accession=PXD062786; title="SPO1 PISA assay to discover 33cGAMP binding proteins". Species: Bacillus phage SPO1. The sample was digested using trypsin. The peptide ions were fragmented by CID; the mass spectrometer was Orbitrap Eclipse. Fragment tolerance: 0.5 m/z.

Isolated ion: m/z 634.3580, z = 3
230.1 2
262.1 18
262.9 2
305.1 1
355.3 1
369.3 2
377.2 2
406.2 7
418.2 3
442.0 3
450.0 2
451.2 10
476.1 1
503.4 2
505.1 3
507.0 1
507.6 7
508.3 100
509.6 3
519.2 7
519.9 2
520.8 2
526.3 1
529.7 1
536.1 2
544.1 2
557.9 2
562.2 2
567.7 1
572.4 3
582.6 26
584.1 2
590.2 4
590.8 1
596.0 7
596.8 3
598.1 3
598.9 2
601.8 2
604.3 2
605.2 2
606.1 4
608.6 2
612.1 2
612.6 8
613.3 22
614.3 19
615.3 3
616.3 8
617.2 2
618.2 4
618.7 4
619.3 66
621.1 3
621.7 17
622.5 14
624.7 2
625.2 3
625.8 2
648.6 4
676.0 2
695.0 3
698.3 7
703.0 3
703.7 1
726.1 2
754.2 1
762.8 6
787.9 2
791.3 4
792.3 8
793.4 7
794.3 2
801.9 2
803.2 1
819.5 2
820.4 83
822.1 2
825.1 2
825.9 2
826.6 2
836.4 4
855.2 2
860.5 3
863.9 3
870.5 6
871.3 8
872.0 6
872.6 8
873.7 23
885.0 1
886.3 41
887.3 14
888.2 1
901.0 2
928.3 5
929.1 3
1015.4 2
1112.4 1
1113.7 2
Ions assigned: 508.3 [b3^2+], 820.4 [b9^2+], 886.3 [y8], 582.6 [y10^2+], 613.3 [b5^2+], 262.1 [y2], 887.3 [y8 M+1], 451.2 [b2^2+], 872.6 [a2]
Best hit: [TMTpro]-K[TMTpro]YDPLAVEDSR
Estimated confidence: very strong
Other possibilities: -
Mods: a TMTpro tag on the N-terminus and a TMTpro tag on K1
Molecular formula: C72[13C]14H139N17[15N]4O26
Calculated monoisotopic mass: 1900.0551 Da
Error: -1.6 ppm
Cleavages seen: 5 of 10
Measured neutral mass: 1900.052 Da